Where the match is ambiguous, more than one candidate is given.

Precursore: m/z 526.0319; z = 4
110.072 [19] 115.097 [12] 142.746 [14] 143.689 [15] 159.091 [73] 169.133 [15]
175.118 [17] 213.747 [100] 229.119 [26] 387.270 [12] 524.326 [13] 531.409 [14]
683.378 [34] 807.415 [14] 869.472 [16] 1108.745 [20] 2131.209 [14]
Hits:
1) SARPATVWIAQDGSHHLVR, probability 0.90
PTMs: none; Chemical formula: C92H145N31O26; Mass error: +0.4 ppm; Matched intensity: 39%; Bond coverage: 4 of 18; Protein: Putative phthiocerol dimycocerosate transporter LppX (lppX, P9WK65); Measured neutral mass: 2100.098 Da
Ions assigned:
ion	m/z
H immonium	110.072
W immonium	159.091
y1	175.118
y3	387.270
y4	524.326
b7	683.378

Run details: The sample derives from Mycobacterium tuberculosis. Conditions of this sample: material: cells; medium: Middlebrook 7H9 with OADC; extract: whole-cell lysate, in-gel trypsin digest. The protease here was trypsin. The mass spectrometer used for acquisition was Q Exactive.